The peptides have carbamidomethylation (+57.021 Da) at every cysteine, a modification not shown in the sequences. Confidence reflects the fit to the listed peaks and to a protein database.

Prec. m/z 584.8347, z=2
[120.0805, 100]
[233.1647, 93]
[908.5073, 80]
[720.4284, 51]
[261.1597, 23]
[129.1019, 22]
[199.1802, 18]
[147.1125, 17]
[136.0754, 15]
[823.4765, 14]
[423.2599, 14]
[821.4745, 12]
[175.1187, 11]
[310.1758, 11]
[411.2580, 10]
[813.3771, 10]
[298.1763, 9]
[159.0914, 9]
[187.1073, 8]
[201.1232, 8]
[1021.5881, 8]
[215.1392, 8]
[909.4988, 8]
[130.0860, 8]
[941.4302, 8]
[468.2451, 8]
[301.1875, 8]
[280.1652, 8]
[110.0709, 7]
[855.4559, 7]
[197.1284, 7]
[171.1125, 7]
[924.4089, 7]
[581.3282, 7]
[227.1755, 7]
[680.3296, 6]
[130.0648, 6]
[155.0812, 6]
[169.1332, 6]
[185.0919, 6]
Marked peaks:
- immonium F, 120.0805
- a2, 233.1647
- y8, 908.5073
- y6, 720.4284
- b2, 261.1597
- y1-18, 129.1019
- internal IL-28, 199.1802
- y1, 147.1125
- immonium Y, 136.0754
- y3, 423.2599
- y7, 821.4745
- y2, 310.1758
- internal PSIL, 411.2580
- internal PSI, 298.1763
- internal LS, 201.1232
- y9, 1021.5881
- y1-17, 130.0860
- internal PSI-18, 280.1652
- internal IL, 227.1755
- internal PS, 185.0919
Plausible peptides:
1) FLSTPSILYK - 99%
Modifications: none; Formula: C57H89N11O15; Mass error: +0.8 ppm; Bonds covered: 7 of 9; Precursor neutral mass: 1167.655 Da; Stretches of unproven order: P5-I7

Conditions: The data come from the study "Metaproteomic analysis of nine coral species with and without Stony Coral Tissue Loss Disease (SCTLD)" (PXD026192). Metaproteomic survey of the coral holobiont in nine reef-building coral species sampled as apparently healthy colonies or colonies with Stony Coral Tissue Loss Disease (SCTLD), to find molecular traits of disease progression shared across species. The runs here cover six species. Experimental condition: organism: Dichocoenia stokesii; material: coral nubbin (tissue with skeleton). Proteolytic enzyme: trypsin. Analysis was carried out on Orbitrap Fusion Lumos.